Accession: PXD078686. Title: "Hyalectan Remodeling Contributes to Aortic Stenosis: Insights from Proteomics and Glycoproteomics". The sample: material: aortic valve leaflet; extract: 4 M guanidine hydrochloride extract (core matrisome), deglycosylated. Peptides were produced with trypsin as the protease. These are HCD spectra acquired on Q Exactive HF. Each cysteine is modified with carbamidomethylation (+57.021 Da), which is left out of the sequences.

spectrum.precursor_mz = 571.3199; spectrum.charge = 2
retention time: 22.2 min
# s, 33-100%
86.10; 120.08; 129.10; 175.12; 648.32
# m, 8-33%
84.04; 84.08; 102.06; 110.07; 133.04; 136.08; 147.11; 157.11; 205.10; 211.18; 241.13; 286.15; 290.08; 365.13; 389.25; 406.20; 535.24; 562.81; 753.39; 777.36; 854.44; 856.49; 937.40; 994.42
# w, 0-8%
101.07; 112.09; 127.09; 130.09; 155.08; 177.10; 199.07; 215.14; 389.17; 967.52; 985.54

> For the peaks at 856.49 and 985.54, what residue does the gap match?
The residue mass of glutamate (E) is 129.04, which matches the gap of 129.05.

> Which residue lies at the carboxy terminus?
Arginine (R)

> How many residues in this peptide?
A total of 10 residues.

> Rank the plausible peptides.
REPGLAETLR (very strong, 99%)

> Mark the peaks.
84.04: immonium E-H2O, 86.10: immonium L/I, 102.06: immonium E, 112.09: immonium R-NH3, 157.11: y1-H2O+, 175.12: y1+, 286.15: b2+, 389.25: y3+, 562.81: precursor-NH3++, 753.39: b7+, 854.44: b8+, 856.49: y8+, 967.52: b9+, 985.54: y9+

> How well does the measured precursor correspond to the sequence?
The m/z should be 571.3198 in theory, so the error is +0.1 ppm.

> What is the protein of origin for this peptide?
Protein Wnt-9b (WNT9B, O14905), residues 70 to 79.

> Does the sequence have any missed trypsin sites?
The peptide has 1, after R1.